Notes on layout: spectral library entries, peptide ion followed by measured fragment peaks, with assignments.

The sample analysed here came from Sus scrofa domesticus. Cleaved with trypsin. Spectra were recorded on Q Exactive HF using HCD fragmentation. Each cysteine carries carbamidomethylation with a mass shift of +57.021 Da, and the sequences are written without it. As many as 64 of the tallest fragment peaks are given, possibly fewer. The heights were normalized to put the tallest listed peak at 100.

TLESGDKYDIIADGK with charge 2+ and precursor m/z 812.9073
129.102 26 y(1)-H2O
130.087 6 y(1)-NH3
143.117 4
147.113 11 y(1)
186.124 9 y(2)-H2O
187.108 4 y(2)-NH3
187.144 100 a(2)
204.134 62 y(2)
215.139 45 b(2)
226.118 4
243.133 4 LE internal
283.140 5
284.124 5
301.151 6 y(3)-H2O
319.161 31 y(3)
344.181 11 b(3)
371.119 3
372.188 6 y(4)-H2O
388.182 4 SGDK internal
389.132 5 ESGD internal
390.198 40 y(4)
392.183 3 YDI internal
503.282 18 y(5)
603.263 4 b(6)
616.368 11 y(6)
641.319 18 y(12) 2+
666.274 4
666.841 4
692.324 5
696.838 9 y(13)-H2O 2+
705.840 18 y(13) 2+
731.389 9 y(7)
762.384 6 y(14) 2+
762.887 6 y(14) 2+ M+1
777.300 3
779.357 10
790.891 3
795.322 3
803.902 7 precursor-H2O 2+
804.400 8 precursor-NH3 2+
876.426 6
890.388 4
892.445 8
894.448 21 y(8)
908.396 7
935.471 4
947.444 4
963.484 3
991.440 6 b(9)-H2O
1009.450 15 b(9)
1021.483 4
1022.547 9 y(9)
1078.500 5
1094.526 3
1122.533 13 b(10)
1137.572 4 y(10)
1194.600 11 y(11)
1207.558 6
1235.624 7 b(11)
1281.632 17 y(12)
1283.643 3
1392.659 6 y(13)-H2O
1410.676 15 y(13)
1421.664 7 b(13)
Probability: 99%

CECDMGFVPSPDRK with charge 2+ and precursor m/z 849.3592
133.043 8 a(1)
175.119 4
199.053 3
199.071 6
227.048 2
262.086 17 a(2)
272.070 2 b(2)-H2O
273.053 2
276.064 6 CD internal
286.187 2 y(2)-NH3
290.081 24 b(2)
303.214 18 y(2)
307.107 3
327.167 2
387.096 3 ECD-H2O internal
387.197 2
405.107 3 ECD internal
407.106 5 CDM internal
422.118 2 a(3)
450.112 12 b(3)
464.128 4 CDMG internal
474.128 5
498.267 3 y(4)-NH3
515.294 13 y(4)
547.126 5 b(4)-H2O
548.116 5
553.273 4 PSPDR internal
554.269 3
565.139 21 b(4)
571.284 16
583.199 2
602.326 6 y(5)
603.157 3
611.197 3
620.183 6
667.187 3
670.354 4
681.370 6 y(6)-H2O
682.360 6
696.182 2 b(5)
699.379 100 y(6)
704.823 2 y(12) 2+
736.175 2
740.242 2
753.199 5 b(6)
798.448 27 y(7)
840.337 2
840.848 5 precursor-NH3 2+
872.275 2 a(7)
874.435 5
882.254 3 b(7)-H2O
883.243 2
900.266 7 b(7)
945.515 11 y(8)
999.329 2 b(8)
1002.537 29 y(9)
1005.486 2
1120.511 2
1133.580 17 y(10)
1248.599 9 y(11)
1280.530 2
1391.606 2 y(12)-NH3
1408.635 11 y(12)
1410.614 5
Probability: 99%

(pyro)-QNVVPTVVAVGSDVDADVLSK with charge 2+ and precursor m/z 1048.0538
147.113 7 y(1)
171.113 16 VA internal
175.119 12
181.098 28 PT-H2O internal
183.148 8
199.109 19 PT internal
201.124 11 TV internal
213.160 7 VL internal
215.139 7
226.083 7 b(2)
234.146 19 y(2)
270.182 12 VVA internal
280.134 8
280.166 63 VPT-H2O internal
284.125 7
297.157 66 a(3)
298.178 47 VPT internal
325.151 100 b(3)
347.230 26 y(3)
351.167 15
353.148 8
369.250 22 VVAV internal
379.238 8
396.225 43 a(4)
397.246 56 VVPT internal
424.219 80 b(4)
440.289 10
446.298 23 y(4)
450.278 21
451.275 6
468.287 50
549.341 8
561.326 13 y(5)
567.354 18 PTVVAV internal
604.310 20 b(6)-H2O
632.359 25 y(6)
660.252 8
703.377 28 b(7)-H2O
747.389 17 y(7)
759.310 16
800.421 7
820.448 7 b(8)
846.464 17 y(8)
848.420 7
929.437 11
961.490 10 y(9)
1006.609 29
1032.530 8
1040.524 8
1087.527 8 y(11)-H2O
1105.535 88 y(11)
1122.529 6
1192.700 7
1204.606 34 y(12)
1275.642 54 y(13)
1280.808 7
1374.717 47 y(14)
1473.803 8 y(15)
1474.792 9
1475.810 17
1610.864 6
1671.880 38 y(17)
1673.842 20
2147.733 7
Probability: 99%